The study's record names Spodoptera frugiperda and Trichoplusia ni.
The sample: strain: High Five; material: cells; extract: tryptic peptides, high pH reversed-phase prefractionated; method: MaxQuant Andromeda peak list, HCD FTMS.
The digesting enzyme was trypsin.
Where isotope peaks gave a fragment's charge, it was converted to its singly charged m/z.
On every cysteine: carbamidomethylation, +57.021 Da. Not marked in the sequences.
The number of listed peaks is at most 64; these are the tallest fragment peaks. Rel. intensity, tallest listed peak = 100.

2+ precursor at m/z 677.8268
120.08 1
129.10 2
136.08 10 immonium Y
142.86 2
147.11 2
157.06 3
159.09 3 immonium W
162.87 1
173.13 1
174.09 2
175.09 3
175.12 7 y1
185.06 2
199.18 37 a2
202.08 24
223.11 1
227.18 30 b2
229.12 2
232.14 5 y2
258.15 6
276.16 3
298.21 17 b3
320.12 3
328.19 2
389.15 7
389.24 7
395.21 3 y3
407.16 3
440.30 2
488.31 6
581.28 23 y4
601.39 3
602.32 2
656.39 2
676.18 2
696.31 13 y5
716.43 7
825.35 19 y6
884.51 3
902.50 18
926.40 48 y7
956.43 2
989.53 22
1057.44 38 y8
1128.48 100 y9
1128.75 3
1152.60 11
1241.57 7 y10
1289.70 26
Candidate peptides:
1. LLAMTEDWYGR (prob. 0.99)
Modifications: none; Formula: C61H91N15O18S; Error: +0.2 ppm; Explained intensity: 66%; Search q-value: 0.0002